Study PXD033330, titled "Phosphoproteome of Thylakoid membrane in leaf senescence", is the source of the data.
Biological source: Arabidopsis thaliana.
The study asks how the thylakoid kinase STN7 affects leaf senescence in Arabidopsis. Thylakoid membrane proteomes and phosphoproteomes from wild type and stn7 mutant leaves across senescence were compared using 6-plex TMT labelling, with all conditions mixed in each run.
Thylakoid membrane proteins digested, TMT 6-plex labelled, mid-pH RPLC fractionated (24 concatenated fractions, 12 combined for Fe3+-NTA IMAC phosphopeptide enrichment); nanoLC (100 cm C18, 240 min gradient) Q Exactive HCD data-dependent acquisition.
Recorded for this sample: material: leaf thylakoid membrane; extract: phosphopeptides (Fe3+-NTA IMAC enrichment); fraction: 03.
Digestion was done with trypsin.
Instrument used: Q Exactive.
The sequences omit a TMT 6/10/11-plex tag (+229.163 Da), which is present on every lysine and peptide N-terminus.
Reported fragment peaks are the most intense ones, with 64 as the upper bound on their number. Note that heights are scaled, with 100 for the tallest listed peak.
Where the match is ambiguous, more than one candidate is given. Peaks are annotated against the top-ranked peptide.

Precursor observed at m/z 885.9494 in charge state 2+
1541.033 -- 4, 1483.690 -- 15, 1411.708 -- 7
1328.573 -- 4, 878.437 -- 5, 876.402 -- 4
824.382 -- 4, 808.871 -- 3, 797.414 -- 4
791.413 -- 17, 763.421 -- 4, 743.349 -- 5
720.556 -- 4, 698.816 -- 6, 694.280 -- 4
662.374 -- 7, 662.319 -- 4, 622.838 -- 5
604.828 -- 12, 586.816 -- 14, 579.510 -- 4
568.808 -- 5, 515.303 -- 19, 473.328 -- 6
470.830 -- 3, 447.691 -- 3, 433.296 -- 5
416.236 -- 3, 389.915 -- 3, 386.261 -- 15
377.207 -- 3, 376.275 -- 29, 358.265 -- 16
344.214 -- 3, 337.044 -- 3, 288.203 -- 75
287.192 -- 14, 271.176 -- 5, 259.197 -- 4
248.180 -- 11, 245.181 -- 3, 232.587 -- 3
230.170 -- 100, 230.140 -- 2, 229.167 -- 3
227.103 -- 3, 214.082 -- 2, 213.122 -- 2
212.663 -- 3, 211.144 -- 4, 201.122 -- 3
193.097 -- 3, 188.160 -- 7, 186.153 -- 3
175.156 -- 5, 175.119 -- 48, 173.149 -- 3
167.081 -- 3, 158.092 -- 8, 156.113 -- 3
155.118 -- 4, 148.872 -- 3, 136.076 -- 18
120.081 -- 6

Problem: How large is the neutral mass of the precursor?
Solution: 1769.884 Da. Working: subtract the proton mass 1.00728 from the m/z, then multiply by 2.

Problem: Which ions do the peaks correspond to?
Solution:
m/z 230.170: intact tag
m/z 288.203: y2
m/z 175.119: y1
m/z 515.303: b3
m/z 136.076: immonium Y
m/z 791.413: b5
m/z 358.265: a2
m/z 386.261: b2
m/z 1483.690: b10
m/z 287.192: b1
m/z 158.092: y1-17
m/z 662.374: b4
m/z 120.081: immonium F
m/z 271.176: y2-17
m/z 763.421: a5
m/z 259.197: a1

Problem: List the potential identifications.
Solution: GVEFEYREEDLR 99%